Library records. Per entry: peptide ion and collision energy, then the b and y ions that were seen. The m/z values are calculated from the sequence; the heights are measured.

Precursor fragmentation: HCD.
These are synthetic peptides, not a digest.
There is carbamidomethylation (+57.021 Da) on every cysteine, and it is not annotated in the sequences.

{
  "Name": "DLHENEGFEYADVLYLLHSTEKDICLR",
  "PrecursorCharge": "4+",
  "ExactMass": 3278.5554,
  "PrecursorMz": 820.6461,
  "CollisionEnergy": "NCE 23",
  "ions": [[175.119,21,"y(1)"],[229.118,16,"b(2)"],[288.203,6,"y(2)"],[366.177,122,"b(3)"],[369.656,9,"b(6)^2+"],[398.167,53,"b(7)^2+"],[402.723,29,"y(6)^2+"],[448.234,29,"y(3)"],[467.245,18,"y(7)^2+"],[471.701,77,"b(8)^2+"],[495.220,71,"b(4)"],[495.601,10,"y(12)^3+"],[517.769,30,"y(8)^2+"],[536.223,275,"b(9)^2+"],[549.956,91,"y(13)^3+"],[561.285,115,"y(9)^2+"],[587.650,107,"y(14)^3+"],[609.263,96,"b(5)"],[617.754,307,"b(10)^2+"],[620.673,91,"y(15)^3+"],[629.814,202,"y(10)^2+"],[653.273,187,"b(11)^2+"],[659.015,125,"y(16)^3+"],[676.345,60,"y(5)"],[682.694,170,"y(17)^3+"],[686.356,247,"y(11)^2+"],[710.786,451,"b(12)^2+"],[737.049,243,"y(18)^3+"],[738.305,103,"b(6)"],[742.898,293,"y(12)^2+"],[760.320,279,"b(13)^2+"],[780.063,97,"y(19)^3+"],[795.327,184,"b(7)"],[804.440,24,"y(6)"],[824.430,1000,"y(13)^2+"],[829.086,20,"y(20)^3+"],[848.093,31,"y(21)^3+"],[880.972,800,"y(14)^2+"],[898.394,36,"b(15)^2+"],[907.089,25,"b(23)^3+"],[929.122,22,"y(23)^3+"],[930.506,211,"y(15)^2+"],[942.395,183,"b(8)"],[954.936,18,"b(16)^2+"],[972.136,31,"y(24)^3+"],[988.019,573,"y(16)^2+"],[1017.822,12,"y(25)^3+"],[1023.538,412,"y(17)^2+"],[1071.438,407,"b(9)"],[1080.008,11,"b(18)^2+"],[1105.070,222,"y(18)^2+"],[1121.562,26,"y(9)"],[1169.591,90,"y(19)^2+"],[1234.501,67,"b(10)"],[1238.569,11,"b(21)^2+"],[1258.621,22,"y(10)"],[1271.636,19,"y(21)^2+"],[1305.538,26,"b(11)"],[1420.565,109,"b(12)"],[1519.634,31,"b(13)"]]
}

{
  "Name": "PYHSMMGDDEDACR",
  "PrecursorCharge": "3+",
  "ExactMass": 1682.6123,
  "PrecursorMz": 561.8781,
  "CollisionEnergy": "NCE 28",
  "ions": [[175.119,217,"y(1)"],[261.123,98,"b(2)"],[308.631,221,"b(5)^2+"],[335.150,189,"y(2)"],[374.151,139,"b(6)^2+"],[398.182,103,"b(3)"],[402.662,114,"b(7)^2+"],[406.187,562,"y(3)"],[460.175,546,"b(8)^2+"],[485.214,262,"b(4)"],[517.689,541,"b(9)^2+"],[521.214,1000,"y(4)"],[534.690,142,"y(9)^2+"],[582.210,154,"b(10)^2+"],[616.255,346,"b(5)"],[639.724,254,"b(11)^2+"],[650.256,404,"y(5)"],[747.295,252,"b(6)"],[765.283,336,"y(6)"],[880.310,157,"y(7)"],[919.344,303,"b(8)"],[937.332,495,"y(8)"],[1034.371,136,"b(9)"]]
}

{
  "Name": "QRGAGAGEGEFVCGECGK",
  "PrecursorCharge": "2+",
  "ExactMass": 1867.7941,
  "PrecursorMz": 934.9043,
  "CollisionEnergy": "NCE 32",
  "ions": [[147.113,100,"y(1)"],[204.134,402,"y(2)"],[285.167,118,"b(2)"],[364.165,1000,"y(3)"],[413.226,67,"b(4)"],[457.210,66,"b(10)^2+"],[493.208,101,"y(4)"],[530.744,91,"b(11)^2+"],[550.229,608,"y(5)"],[710.260,1000,"y(6)"],[727.348,298,"b(8)"],[784.370,81,"b(9)"],[809.328,269,"y(7)"],[913.412,521,"b(10)"],[956.396,110,"y(8)"],[1060.481,338,"b(11)"],[1142.460,289,"y(10)"],[1159.549,678,"b(12)"],[1319.580,292,"b(13)"],[1328.525,79,"y(12)"],[1505.644,507,"b(15)"]]
}

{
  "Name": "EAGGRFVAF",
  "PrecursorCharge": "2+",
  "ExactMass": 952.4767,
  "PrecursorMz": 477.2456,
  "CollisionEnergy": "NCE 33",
  "ions": [[166.086,1000,"y(1)"],[201.087,44,"b(2)"],[237.123,340,"y(2)"],[471.231,31,"b(5)"],[618.299,58,"b(6)"],[696.383,52,"y(6)"],[717.368,94,"b(7)"],[753.404,593,"y(7)"],[788.405,135,"b(8)"],[824.441,123,"y(8)"]]
}

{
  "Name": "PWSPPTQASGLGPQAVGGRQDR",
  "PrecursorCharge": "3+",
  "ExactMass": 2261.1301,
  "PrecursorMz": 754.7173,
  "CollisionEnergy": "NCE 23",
  "ions": [[175.119,44,"y(1)"],[284.139,481,"b(2)"],[371.171,362,"b(3)"],[468.224,9,"b(4)"],[570.797,17,"y(11)^2+"],[631.327,1000,"y(5)"],[655.850,19,"y(13)^2+"],[699.366,44,"y(14)^2+"],[734.884,56,"y(15)^2+"],[794.383,11,"b(7)"],[798.914,31,"y(16)^2+"],[849.438,47,"y(17)^2+"],[865.420,16,"b(8)"],[897.964,156,"y(18)^2+"],[946.490,605,"y(19)^2+"],[990.006,806,"y(20)^2+"],[1083.046,76,"y(21)^2+"],[1083.565,104,"y(10)"]]
}

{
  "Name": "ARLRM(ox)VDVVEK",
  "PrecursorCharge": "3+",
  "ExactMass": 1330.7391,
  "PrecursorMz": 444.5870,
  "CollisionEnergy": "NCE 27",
  "ions": [[147.113,409,"y(1)"],[249.169,24,"b(4)^2+"],[276.155,115,"y(2)"],[375.224,24,"y(3)"],[429.734,409,"b(7)^2+"],[474.292,80,"y(4)"],[479.269,330,"b(8)^2+"],[528.803,588,"b(9)^2+"],[552.808,38,"y(9)^2+"],[589.319,47,"y(5)"],[593.324,1000,"b(10)^2+"]]
}

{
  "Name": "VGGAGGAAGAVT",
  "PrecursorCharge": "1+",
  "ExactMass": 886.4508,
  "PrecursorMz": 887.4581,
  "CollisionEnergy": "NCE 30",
  "ions": [[214.119,67,"b(3)"],[219.134,43,"y(2)"],[285.156,197,"b(4)"],[342.177,72,"b(5)"],[399.199,152,"b(6)"],[418.230,76,"y(5)"],[470.236,558,"b(7)"],[489.267,66,"y(6)"],[541.273,469,"b(8)"],[598.294,384,"b(9)"],[603.310,52,"y(8)"],[669.331,1000,"b(10)"],[768.400,337,"b(11)"],[788.390,47,"y(11)"]]
}